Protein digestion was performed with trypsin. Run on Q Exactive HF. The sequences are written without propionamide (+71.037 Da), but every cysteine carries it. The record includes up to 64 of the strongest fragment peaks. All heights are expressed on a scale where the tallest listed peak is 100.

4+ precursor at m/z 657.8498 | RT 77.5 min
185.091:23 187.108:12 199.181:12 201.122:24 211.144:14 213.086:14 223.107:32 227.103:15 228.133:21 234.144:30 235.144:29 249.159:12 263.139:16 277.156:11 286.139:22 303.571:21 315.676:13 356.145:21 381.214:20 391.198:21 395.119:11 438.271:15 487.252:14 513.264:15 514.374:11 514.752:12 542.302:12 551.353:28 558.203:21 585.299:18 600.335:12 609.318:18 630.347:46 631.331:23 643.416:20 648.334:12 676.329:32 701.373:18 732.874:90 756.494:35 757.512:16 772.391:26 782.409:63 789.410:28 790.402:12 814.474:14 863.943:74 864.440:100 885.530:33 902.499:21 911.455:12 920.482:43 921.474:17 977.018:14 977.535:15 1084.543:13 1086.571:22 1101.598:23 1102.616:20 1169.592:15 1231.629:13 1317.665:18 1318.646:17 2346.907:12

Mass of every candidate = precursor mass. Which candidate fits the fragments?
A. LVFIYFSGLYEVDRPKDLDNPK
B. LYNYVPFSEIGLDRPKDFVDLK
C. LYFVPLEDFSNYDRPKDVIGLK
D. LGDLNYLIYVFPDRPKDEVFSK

D; LGDLNYLIYVFPDRPKDEVFSK. How many b and y ions does each candidate match? 1 for A, 3 for B, 2 for C and 14 for D.

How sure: 0.99
Assignments:
* 864.440 = y14^2 13C
* 732.874 = y12^2
* 863.943 = y14^2
* 782.409 = y13^2
* 920.482 = y15^2
* 676.329 = b6
* 234.144 = y2
* 789.410 = b7
* 772.391 = b7-NH3
* 286.139 = b3
* 391.198 = LNY internal
* 902.499 = b8
* 381.214 = y3
* 1317.665 = y11
* 609.318 = y5
* 513.264 = b5
* 977.018 = y16^2
* 648.334 = a6